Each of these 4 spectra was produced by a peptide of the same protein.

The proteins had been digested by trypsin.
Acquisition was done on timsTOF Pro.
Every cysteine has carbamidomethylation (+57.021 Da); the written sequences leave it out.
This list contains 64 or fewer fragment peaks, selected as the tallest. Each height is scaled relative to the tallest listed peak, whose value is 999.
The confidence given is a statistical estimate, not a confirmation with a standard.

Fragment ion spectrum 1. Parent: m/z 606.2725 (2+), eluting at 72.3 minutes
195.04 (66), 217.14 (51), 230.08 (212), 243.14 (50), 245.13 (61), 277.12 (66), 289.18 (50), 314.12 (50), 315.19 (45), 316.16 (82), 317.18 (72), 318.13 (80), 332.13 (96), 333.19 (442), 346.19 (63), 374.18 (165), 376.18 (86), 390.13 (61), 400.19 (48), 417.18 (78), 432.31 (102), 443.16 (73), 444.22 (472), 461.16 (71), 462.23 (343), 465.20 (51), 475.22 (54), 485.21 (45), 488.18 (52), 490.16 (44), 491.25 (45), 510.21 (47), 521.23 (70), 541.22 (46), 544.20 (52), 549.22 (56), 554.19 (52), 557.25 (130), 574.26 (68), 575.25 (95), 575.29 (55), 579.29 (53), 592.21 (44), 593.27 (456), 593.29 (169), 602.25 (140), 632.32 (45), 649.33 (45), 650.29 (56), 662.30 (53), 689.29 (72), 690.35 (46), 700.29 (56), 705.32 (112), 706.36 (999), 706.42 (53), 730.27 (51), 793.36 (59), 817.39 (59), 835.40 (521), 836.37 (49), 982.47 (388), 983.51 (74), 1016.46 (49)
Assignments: y2 +WK (333.19) | y3 +E (462.23) | y4 +M (593.27) | y5 +L (706.36) | y6 +E (835.40) | y7 +F (982.47) | b2 +DN (230.08) | y3-H2O (444.22) | y6-H2O (817.39) | b4-H2O (488.18) | b5-NH3 (602.25) | internal EL (243.14) | internal LM (245.13) | internal FE (277.12) | internal ELM (374.18)
Best hit: DNFELMEWK
Reliability: 99%
Not ruled out: none

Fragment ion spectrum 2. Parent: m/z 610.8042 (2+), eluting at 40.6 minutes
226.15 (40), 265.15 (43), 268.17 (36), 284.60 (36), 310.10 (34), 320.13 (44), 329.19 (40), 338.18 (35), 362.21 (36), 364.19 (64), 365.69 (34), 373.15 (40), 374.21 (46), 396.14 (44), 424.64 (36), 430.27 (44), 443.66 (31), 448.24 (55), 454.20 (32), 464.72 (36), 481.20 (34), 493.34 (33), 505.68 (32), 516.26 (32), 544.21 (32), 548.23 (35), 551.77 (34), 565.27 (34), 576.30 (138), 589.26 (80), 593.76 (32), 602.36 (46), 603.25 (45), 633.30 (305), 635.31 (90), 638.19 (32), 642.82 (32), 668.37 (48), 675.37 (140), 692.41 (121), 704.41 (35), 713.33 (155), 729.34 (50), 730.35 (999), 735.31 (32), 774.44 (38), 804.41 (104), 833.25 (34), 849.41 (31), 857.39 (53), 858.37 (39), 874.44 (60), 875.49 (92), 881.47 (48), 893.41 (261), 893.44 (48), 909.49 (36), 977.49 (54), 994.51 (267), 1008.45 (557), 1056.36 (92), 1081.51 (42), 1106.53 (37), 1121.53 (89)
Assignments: y5 (633.30) | y6 +P (730.35) | y7 +Y (893.41) | y8 +D (1008.45) | y9 +I (1121.53) | y6-NH3 (713.33)
Best hit: VIDYPPETMR
Reliability: 99%
Not ruled out: none

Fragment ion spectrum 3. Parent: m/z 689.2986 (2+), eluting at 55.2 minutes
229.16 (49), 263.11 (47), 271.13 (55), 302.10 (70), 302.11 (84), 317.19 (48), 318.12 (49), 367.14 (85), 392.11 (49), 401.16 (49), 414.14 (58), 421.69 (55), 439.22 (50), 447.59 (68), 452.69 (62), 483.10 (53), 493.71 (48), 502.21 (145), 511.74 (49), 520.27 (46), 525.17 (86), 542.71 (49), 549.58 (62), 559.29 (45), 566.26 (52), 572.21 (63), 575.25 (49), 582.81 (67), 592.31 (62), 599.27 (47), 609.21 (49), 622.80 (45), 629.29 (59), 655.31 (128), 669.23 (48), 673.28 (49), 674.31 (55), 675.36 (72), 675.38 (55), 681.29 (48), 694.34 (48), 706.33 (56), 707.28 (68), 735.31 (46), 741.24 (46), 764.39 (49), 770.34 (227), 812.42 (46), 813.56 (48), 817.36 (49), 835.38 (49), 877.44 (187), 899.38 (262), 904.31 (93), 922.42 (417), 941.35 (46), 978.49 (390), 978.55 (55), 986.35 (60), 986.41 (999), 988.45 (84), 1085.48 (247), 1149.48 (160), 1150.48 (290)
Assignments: y5 (655.31) | y6 +D (770.34) | y7 +E (899.38) | y8 +S (986.41) | y8++ (493.71) | y9 +Y (1149.48) | y2-NH3 (229.16) | y8-CH4SO (922.42) | y9-CH4SO (1085.48) | internal EDM[Oxidation] (392.11) | internal DM[Oxidation]FD (525.17)
Best hit: DIYSEDM[Oxidation]FDVK
Reliability: 99%
Not ruled out: none

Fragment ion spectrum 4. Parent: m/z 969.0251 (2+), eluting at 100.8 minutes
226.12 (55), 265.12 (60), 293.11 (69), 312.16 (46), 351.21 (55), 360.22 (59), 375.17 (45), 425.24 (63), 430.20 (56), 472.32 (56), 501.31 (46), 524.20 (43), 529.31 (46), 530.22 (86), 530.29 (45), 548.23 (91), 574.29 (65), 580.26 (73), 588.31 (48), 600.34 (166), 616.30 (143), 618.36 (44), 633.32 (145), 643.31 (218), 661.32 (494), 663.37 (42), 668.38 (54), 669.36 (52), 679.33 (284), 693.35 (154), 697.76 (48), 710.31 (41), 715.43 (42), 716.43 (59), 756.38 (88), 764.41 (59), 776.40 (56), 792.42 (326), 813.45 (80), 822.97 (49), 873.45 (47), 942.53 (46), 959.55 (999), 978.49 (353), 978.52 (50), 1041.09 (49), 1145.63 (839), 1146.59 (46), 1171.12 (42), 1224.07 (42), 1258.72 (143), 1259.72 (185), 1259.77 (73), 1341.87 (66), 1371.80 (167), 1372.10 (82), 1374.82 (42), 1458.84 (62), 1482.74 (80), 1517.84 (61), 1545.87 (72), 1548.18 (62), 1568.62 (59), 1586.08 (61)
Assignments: y3 +VNK (360.22) | y6 +EIL (715.43) | y8 +PF (959.55) | y9 +W (1145.63) | y10 +L (1258.72) | y11 +L (1371.80) | y12 +S (1458.84) | y13 +S (1545.87) | y14++ +V (822.97) | b2 +EY (293.11) | b6 (679.33) | b7 +L (792.42) | b8 +W (978.49) | y8-NH3 (942.53) | b5-H2O (548.23) | b6-H2O (661.32) | a2 (265.12) | a7 (764.41) | internal PFEIL (600.34) | y10 13C (1259.72)
Best hit: EYVSSLLWPFEILVNK
Reliability: 99%
Not ruled out: none

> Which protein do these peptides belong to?
Natterin-3-like (LOC116054306, A0A8C9Z4G4, Sander lucioperca).

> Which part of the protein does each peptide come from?
EYVSSLLWPFEILVNK (118-133), DNFELMEWK (134-142), DIYSEDMFDVK (203-213), VIDYPPETMR (221-230).

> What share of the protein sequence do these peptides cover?
They cover 46 of 382 residues (12%).